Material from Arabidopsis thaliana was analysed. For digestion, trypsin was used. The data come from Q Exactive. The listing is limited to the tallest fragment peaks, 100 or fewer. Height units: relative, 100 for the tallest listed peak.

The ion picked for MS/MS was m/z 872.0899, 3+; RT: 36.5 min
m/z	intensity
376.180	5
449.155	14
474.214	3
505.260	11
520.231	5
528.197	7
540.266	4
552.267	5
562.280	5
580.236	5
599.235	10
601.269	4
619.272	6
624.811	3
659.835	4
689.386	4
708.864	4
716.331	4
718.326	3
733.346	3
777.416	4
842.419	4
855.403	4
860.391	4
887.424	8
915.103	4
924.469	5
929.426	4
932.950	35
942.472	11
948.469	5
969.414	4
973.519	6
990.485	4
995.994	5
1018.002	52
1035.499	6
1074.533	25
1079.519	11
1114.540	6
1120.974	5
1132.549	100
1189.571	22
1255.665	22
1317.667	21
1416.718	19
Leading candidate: YDSTLGIFDADVK[+57.0215]PSGDSALSVDGK
Probability: 40%
Observed mass: 2613.248 Da
Matched peaks: {"y12": 1132.549, "y20++": 1018.002, "y18++": 932.950, "y21++": 1074.533, "y13": 1317.667, "y14": 1416.718, "y5": 505.260, "y11": 1035.499, "y12-H2O": 1114.540, "b6-H2O": 619.272, "y10": 948.469, "y14++": 708.864, "y7": 689.386, "b13-NH3++": 733.346}